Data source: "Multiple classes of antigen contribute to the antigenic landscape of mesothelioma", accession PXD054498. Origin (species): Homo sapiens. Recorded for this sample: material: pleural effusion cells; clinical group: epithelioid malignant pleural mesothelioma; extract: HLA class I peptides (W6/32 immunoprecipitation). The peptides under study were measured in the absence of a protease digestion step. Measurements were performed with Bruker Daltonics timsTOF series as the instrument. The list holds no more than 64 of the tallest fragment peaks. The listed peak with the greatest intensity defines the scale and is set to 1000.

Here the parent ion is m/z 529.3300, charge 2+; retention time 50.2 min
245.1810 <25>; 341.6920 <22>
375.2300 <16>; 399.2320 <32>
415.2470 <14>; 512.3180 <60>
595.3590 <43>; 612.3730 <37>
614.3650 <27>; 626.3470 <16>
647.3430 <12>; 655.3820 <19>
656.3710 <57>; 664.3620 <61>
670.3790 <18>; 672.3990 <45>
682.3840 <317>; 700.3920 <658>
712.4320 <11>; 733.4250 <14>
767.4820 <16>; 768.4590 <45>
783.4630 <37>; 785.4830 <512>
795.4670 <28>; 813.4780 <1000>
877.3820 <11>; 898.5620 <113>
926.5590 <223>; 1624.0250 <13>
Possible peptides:
  REIITSILL (99%)
Elemental formula: C48H88N12O14
Calculated monoisotopic mass: 1056.6543 Da
Matched intensity: 88%
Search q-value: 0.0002
From protein: Protein-tyrosine kinase 2-beta (PTK2B, Q14289)
Species: Homo sapiens
Precursor neutral mass: 1056.645 Da
Ions assigned: b7+ (813.4780) | b6+ (700.3920) | a7+ (785.4830) | b6-H2O+ (682.3840) | b8+ (926.5590) | a8+ (898.5620) | b4+ (512.3180) | a6+ (672.3990) | b5-H2O+ (595.3590) | b3+ (399.2320) | b7-H2O+ (795.4670) | y2+ (245.1810) | b6-H2O++ (341.6920) | int. IITS (415.2470)